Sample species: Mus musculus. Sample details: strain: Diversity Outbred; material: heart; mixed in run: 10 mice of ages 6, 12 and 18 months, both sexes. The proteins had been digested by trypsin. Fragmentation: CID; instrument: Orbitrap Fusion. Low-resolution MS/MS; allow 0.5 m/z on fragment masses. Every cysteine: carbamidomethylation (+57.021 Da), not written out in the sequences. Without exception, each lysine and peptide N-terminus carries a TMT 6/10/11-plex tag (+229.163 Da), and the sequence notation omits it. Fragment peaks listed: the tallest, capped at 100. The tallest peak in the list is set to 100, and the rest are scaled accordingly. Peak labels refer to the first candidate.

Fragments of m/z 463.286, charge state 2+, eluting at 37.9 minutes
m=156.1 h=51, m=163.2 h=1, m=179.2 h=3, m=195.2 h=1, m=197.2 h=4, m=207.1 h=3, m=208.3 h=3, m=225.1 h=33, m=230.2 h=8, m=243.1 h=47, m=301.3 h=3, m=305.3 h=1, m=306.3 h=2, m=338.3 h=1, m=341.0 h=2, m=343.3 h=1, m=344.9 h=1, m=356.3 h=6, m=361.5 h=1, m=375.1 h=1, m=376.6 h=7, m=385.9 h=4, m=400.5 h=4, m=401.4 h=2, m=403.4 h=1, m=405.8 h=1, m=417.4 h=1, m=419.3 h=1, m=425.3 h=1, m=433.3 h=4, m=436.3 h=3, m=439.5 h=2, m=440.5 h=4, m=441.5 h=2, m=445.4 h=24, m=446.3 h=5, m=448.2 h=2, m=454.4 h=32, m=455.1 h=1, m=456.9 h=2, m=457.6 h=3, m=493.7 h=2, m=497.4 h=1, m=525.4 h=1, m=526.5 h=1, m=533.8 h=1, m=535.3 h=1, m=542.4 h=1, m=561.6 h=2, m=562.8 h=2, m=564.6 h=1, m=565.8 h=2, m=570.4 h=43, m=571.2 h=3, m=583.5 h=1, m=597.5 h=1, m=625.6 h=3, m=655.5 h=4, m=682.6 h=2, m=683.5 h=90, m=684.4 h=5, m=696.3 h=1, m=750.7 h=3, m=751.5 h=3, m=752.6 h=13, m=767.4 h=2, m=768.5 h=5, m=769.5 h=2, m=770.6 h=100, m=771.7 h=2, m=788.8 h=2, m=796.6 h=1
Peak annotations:
y1	156.1
y2	243.1
y3	356.3
y6	625.6
b1	301.3
b4	570.4
b5	683.5
b6	770.6
y2-H2O	225.1
b6-H2O	752.6
a5	655.5
parent-H2O++	454.4
b4 iso1	571.2
b5 iso1	684.4
b6 iso1	771.7
Top candidate: AVGLISH
Estimated confidence: 0.98
Modifications: only the fixed ones
Formula: C39[13C]4H73N10[15N]O11
Calculated mass: 924.5596 Da
Share of listed intensity explained: 75%
Organism: Mus musculus
Observed mass: 924.557 Da
Cleavage: one end was not made by the enzyme